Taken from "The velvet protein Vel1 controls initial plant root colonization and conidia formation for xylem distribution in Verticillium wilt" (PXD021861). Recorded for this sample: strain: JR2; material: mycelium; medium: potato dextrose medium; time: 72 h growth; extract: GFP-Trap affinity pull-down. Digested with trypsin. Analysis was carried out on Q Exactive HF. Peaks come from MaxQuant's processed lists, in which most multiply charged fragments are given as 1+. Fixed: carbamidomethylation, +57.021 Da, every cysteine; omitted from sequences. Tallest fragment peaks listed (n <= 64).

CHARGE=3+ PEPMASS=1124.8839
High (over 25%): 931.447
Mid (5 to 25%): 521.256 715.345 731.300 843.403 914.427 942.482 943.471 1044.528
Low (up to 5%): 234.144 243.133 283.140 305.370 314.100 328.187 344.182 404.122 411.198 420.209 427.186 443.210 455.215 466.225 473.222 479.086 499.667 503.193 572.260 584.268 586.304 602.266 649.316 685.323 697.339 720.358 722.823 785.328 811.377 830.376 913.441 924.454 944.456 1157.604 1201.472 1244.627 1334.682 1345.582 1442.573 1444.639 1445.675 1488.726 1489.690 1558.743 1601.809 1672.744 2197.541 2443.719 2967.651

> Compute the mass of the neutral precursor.
3371.630 Da = 3 × (m/z − 1.00728).

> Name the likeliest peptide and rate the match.
1. IETELEQVCQDVLDVLDESLIPNAQTGESK | confident

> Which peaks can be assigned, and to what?
234.144 y2 | 243.133 b2 | 283.140 internal PNA | 328.187 internal DVL | 344.182 b3 | 404.122 internal CQD | 411.198 internal PNAQ | 420.209 y4 | 443.210 internal DVLD | 455.215 b4-H2O | 466.225 y9++ | 473.222 b4 | 503.193 internal VCQD | 521.256 y5 | 586.304 b5 | 649.316 y6 | 697.339 b6-H2O | 715.345 b6 | 720.358 y7 | 843.403 b7 | 913.441 y9-H2O | 914.427 y9-NH3 | 924.454 b8-H2O | 931.447 y9 | 942.482 b8 | 1044.528 y10 | 1157.604 y11 | 1244.627 y12 | 1345.582 b11 | 1444.639 b12 | 1488.726 y14 | 1601.809 y15 | 1672.744 b14

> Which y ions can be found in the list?
y2, y4, y5, y6, y7, y9, y10, y11, y12, y14 and y15.

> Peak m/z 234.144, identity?
m/z 234.144 = y2; the last 2 residues (SK), charge 1+.